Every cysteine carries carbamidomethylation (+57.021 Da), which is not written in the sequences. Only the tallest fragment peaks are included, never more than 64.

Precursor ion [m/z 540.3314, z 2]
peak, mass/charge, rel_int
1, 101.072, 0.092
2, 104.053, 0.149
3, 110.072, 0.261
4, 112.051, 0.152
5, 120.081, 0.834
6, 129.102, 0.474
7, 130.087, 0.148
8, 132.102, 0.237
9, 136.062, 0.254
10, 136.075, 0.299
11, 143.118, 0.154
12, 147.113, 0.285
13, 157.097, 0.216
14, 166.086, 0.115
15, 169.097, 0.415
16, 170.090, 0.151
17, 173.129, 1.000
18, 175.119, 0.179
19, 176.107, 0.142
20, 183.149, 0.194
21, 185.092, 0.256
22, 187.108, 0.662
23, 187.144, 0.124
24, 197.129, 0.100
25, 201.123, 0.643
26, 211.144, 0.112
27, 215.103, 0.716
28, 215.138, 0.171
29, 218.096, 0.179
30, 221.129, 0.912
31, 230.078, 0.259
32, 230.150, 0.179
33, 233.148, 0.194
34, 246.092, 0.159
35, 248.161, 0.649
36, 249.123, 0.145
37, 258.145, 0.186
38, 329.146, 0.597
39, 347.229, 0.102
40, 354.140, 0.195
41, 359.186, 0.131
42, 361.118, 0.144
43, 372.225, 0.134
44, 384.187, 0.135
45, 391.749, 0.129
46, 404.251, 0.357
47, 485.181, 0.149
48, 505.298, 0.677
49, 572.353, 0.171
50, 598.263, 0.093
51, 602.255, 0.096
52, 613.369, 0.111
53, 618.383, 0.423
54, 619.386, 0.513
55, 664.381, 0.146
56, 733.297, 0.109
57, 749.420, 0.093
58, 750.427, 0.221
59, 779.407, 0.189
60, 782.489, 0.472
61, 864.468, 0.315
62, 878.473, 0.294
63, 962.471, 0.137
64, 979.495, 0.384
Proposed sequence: SPLPIGINLR (65%)
Observed mass: 1078.648 Da
Ion assignments: 782.489: y7 | 185.092: b2 | 157.097: a2 | 175.119: y1 | 572.353: y5 | 391.749: y7++

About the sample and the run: Derived from Saccharomyces cerevisiae. Conditions of this sample: material: affinity-purified protein complexes from cell lysate; medium: YPD rich medium; time: grown to OD600 1.0; extract: anti-FLAG or IgG bead affinity purification, on-bead trypsin digest. Protein digestion was performed with trypsin. Mass spectrometer Q Exactive HF, fragmentation HCD.